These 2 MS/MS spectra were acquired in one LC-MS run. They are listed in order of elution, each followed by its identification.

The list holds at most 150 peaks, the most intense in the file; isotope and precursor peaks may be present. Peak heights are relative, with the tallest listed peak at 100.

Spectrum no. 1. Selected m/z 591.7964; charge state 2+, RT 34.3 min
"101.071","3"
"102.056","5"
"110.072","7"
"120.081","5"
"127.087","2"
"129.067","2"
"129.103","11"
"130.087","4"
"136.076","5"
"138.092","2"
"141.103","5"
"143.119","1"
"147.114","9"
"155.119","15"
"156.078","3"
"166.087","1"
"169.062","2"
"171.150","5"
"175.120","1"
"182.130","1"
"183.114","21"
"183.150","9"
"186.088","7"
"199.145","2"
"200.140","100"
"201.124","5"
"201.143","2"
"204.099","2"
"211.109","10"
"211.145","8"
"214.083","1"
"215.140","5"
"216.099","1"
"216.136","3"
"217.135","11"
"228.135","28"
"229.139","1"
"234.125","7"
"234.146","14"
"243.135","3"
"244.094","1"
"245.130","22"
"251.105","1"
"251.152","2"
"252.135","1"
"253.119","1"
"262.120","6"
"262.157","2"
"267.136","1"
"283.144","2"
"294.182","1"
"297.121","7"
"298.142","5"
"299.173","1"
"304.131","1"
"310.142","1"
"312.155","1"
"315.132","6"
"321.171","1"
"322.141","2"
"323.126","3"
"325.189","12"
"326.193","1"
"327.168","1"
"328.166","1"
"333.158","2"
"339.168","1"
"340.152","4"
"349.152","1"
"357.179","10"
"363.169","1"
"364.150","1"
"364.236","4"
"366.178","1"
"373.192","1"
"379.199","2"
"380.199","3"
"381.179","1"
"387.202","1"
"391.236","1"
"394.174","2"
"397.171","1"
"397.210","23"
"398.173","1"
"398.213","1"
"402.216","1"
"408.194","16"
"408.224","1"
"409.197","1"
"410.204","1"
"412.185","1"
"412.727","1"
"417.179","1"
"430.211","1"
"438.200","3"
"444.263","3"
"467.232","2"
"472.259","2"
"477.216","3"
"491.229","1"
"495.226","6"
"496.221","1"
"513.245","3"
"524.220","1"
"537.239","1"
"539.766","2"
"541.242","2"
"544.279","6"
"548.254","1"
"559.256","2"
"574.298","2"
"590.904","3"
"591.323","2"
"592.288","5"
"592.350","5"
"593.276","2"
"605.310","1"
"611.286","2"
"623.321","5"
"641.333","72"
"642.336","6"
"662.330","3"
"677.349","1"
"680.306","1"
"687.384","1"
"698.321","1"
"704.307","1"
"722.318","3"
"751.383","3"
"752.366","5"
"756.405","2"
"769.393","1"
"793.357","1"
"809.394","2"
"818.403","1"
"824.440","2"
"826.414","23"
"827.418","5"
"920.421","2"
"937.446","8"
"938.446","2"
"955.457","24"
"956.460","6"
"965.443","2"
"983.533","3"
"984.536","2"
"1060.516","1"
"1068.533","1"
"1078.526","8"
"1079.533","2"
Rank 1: NLEGQPFYSK, 99%
Formula: C54H79N13O17
Matched intensity: 66%
Source protein: LIM domain-binding protein 3 (LDB3, O75112)
Organism: Homo sapiens
Observed mass: 1181.578 Da
Peak assignments: 200.14 (a2+), 641.33 (y5+), 228.14 (b2+), 955.46 (y8+), 826.41 (y7+), 397.21 (y3+), 245.13 (int. PF), 408.19 (int. PFY), 234.15 (y2+), 217.14 (int. PF-CO), 129.10 (y1-H2O+), 211.11 (b2-NH3+), 357.18 (b3+), 147.11 (y1+), 937.45 (y8-H2O+), 297.12 (int. EGQ-H2O), 186.09 (int. GQ), 642.34 (y5+ iso1), 956.46 (y8+ iso1), 495.23 (int. PFYS), 544.28 (y4+), 315.13 (int. EGQ), 623.32 (y5-H2O+), 102.06 (imm E), 120.08 (imm F), 827.42 (y7+ iso1), 752.37 (y6-NH3+), 136.08 (imm Y), 215.14 (int. LE-CO), 130.09 (y1-NH3+), 340.15 (b3-NH3+), 243.14 (int. LE), 101.07 (imm Q), 751.38 (y6-H2O+), 216.14 (y2-H2O+), 379.20 (y3-H2O+), 201.14 (a2+ iso1), 809.39 (y7-NH3+), 938.45 (y8-H2O+ iso1), 430.21 (int. GQPF), 251.11 (int. YS), 398.21 (y3+ iso1), 412.19 (int. EGQP), 397.17 (b4-NH3+), 1068.53 (y9+), 339.17 (b3-H2O+), 398.17 (int. FYS), 373.19 (int. QPF), 409.20 (int. PFY iso1), 321.17 (y5++), 769.39 (y6+), 229.14 (b2+ iso1)

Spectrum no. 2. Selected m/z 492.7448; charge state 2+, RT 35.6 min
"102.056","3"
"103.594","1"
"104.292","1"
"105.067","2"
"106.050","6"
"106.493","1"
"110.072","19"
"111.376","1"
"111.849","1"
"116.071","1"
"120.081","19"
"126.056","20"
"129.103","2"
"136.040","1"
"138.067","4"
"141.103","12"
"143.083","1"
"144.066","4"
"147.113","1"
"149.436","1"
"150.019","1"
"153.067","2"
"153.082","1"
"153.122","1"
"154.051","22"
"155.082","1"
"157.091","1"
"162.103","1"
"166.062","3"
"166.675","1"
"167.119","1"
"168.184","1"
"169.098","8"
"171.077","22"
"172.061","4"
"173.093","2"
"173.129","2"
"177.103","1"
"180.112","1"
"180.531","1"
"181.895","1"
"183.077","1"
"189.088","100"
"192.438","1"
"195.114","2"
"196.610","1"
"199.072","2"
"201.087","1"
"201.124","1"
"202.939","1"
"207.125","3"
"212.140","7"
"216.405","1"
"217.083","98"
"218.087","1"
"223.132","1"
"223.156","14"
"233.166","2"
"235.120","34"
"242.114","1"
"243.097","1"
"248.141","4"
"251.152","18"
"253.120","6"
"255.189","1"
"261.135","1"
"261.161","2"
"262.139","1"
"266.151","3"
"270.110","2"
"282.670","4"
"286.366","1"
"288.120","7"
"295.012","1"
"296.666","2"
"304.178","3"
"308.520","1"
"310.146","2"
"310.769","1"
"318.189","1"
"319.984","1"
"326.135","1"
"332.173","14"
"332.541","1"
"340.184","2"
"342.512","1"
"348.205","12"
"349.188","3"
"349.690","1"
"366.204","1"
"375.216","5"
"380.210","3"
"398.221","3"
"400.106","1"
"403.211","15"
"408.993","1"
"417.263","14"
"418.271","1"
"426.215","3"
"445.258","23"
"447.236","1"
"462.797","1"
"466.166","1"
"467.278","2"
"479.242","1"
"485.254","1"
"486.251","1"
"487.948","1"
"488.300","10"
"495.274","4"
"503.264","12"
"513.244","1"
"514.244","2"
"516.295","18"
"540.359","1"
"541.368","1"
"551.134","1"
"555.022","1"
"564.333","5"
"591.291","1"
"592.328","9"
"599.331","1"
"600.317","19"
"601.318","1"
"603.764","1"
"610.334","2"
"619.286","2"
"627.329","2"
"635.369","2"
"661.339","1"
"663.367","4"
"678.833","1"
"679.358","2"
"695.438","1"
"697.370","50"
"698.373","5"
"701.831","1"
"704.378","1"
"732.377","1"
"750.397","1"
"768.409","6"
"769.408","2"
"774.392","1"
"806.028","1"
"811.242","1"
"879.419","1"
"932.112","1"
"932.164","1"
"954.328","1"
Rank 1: SEAPPHIFS, 99%
Formula: C45H65N11O14
Matched intensity: 71%
Observed mass: 983.475 Da
Peak assignments: 189.09 (a2+), 217.08 (b2+), 697.37 (y6+), 235.12 (int. PH), 445.26 (int. PPHI), 110.07 (imm H), 600.32 (y5+), 120.08 (imm F), 251.15 (int. HI), 403.21 (int. APPH), 223.16 (int. HI-CO), 332.17 (int. PPH), 141.10 (int. AP-CO), 503.26 (y4+), 348.21 (int. PHI), 592.33 (int. PPHIF), 169.10 (int. AP), 288.12 (b3+), 106.05 (y1+), 768.41 (y7+), 253.12 (y2+), 698.37 (y6+ iso1), 495.27 (int. PHIF), 102.06 (imm E), 349.19 (y6++), 207.13 (int. PH-CO), 398.22 (int. HIF), 266.15 (int. APP), 679.36 (y6-H2O+), 173.09 (int. EA-CO), 261.16 (int. IF), 233.17 (int. IF-CO), 310.15 (b6++), 340.18 (y6-H2O++), 199.07 (b2-H2O+), 619.29 (b6+), 270.11 (b3-H2O+), 195.11 (int. PP), 769.41 (y7+ iso1), 591.29 (a6+), 704.38 (a7+), 183.08 (int. EA-H2O), 485.25 (y4-H2O+), 167.12 (int. PP-CO), 218.09 (b2+ iso1), 366.20 (y3+), 201.09 (int. EA), 732.38 (b7+), 750.40 (y7-H2O+), 601.32 (y5+ iso1), 349.69 (y6++ iso1)

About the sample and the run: The sample was taken from Homo sapiens. Sample details: clinical group: histologically normal; time: adult; material: heart; extract: basic reversed-phase peptide fractionation; method: basic reversed-phase fractionation, LTQ Orbitrap Velos; fraction: 18. The data were collected using HCD fragmentation.